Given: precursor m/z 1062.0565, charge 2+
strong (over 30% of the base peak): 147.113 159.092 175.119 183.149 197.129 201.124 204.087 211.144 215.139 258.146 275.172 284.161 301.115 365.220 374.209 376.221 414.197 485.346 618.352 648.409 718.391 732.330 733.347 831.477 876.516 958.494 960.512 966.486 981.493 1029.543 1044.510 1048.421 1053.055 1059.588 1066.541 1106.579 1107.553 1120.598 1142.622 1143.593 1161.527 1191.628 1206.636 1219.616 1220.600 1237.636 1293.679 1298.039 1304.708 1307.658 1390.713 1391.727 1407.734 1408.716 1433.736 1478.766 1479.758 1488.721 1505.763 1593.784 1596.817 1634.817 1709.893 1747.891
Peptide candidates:
1. YRPEADILAITFDELTQK | firm
Mods: none; Share of listed intensity explained: 26%; Bonds covered: 10 of 17; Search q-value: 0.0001
Assignments: 1142.622 is b10; 147.113 is y1; 1029.543 is b9; 732.330 is b6; 376.221 is y3; 1053.055 is p-H2O(2+); 1391.727 is b12 M+1; 1505.763 is b13; 981.493 is y8; 958.494 is b8; 1390.713 is b12; 618.352 is y5; 1488.721 is b13-NH3; 1634.817 is b14; 275.172 is y2; 1747.891 is b15; 258.146 is y2-NH3

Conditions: Digestion enzyme: trypsin.